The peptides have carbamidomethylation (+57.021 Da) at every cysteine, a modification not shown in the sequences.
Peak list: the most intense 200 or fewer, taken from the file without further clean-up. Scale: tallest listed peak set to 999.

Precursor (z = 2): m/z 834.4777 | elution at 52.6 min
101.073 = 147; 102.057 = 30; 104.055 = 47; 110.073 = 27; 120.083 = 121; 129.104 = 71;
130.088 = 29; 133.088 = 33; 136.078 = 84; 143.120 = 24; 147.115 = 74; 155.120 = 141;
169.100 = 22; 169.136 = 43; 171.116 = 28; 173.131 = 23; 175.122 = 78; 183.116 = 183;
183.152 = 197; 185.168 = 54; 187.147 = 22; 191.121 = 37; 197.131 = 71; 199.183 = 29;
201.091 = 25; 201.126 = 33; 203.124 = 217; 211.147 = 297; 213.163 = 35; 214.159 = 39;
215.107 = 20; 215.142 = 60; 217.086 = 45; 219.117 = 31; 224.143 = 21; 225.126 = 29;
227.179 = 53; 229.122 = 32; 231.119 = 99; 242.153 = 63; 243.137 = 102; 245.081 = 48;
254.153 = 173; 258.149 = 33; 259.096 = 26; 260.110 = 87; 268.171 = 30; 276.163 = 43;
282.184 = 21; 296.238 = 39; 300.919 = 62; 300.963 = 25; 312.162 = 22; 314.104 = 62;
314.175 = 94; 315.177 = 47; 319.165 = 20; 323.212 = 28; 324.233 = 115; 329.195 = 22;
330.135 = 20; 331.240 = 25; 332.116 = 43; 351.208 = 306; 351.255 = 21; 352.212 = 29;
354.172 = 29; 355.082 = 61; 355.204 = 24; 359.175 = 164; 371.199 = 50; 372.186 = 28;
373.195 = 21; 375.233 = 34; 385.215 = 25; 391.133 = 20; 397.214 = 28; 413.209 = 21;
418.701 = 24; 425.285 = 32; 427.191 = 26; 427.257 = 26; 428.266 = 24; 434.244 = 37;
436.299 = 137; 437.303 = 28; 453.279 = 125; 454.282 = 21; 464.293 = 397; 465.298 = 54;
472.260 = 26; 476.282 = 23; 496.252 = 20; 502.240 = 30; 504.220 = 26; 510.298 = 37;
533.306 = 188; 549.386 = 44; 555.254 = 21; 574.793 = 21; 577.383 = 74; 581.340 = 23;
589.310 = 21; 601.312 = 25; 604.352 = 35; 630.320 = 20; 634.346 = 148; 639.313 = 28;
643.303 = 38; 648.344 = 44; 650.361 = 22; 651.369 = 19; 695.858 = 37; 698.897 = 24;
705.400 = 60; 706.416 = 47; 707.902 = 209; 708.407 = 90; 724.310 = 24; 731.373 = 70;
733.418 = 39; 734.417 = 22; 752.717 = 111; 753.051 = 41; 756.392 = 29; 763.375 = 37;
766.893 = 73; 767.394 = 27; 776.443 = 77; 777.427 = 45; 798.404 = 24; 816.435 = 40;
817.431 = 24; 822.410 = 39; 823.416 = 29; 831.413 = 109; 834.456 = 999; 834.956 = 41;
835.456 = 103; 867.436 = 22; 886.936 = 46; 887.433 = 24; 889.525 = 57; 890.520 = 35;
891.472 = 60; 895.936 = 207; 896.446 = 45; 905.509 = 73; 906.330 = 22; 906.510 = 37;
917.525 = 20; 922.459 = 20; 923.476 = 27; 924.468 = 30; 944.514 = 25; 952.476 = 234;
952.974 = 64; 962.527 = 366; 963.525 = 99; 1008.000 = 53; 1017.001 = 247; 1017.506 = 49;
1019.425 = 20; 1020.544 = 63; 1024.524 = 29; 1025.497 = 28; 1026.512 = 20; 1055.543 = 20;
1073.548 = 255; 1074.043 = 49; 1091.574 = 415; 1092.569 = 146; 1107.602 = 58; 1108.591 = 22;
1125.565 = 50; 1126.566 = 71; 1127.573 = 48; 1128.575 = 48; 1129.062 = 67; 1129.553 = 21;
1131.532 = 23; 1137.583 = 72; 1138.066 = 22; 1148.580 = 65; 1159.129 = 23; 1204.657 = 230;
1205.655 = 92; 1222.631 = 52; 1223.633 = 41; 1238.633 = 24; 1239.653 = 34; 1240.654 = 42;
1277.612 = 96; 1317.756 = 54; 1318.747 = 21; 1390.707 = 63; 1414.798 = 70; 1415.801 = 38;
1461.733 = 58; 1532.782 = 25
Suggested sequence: [Delta:H(2)C(2)]-VGAPLIEGATVTGTVEK - high
Modified residues: an acetaldehyde adduct on the N-terminus; Theoretical neutral mass: 1666.9142 Da; Mass error: +16.0 ppm; Bonds covered: 12 of 16; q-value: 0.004; From protein: Large ribosomal subunit protein bL21 (rplU, A0A1D2K1D8); Organism: Brochothrix thermosphacta; Measured neutral mass: 1666.941 Da
Fragment ions:
- 102.057: E immonium
- 129.104: y1-18
- 130.088: y1-17
- 147.115: y1
- 155.120: a2
- 183.116: b2
- 254.153: b3
- 258.149: y2-18
- 282.184: internal APL
- 323.212: a4
- 324.233: internal PLI
- 351.208: b4
- 352.212: b4+i
- 371.199: internal IEGA
- 375.233: y3
- 436.299: a5
- 437.303: a5+i
- 453.279: internal PLIE
- 454.282: internal PLIE+i
- 464.293: b5
- 465.298: b5+i
- 476.282: y4
- 510.298: internal PLIEG
- 549.386: a6
- 577.383: b6
- 581.340: internal PLIEGA
- 634.346: y6
- 698.897: y14-18^2
- 706.416: b7
- 707.902: y14^2
- 708.407: y14^2+i
- 733.418: y7
- 734.417: y7+i
- 905.509: y9
- 906.510: y9+i
- 917.525: b10-18
- 944.514: y10-18
- 962.527: y10
- 963.525: y10+i
- 1091.574: y11
- 1092.569: y11+i
- 1204.657: y12
- 1205.655: y12+i
- 1414.798: y14
- 1415.801: y14+i

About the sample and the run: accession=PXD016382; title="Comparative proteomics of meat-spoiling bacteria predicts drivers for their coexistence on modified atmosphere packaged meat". Sample details: material: bacterial cells; medium: meat simulation medium; time: exponential growth phase. Proteolysis: trypsin. Instrument used: Q Exactive HF-X. Fragmentation used: HCD.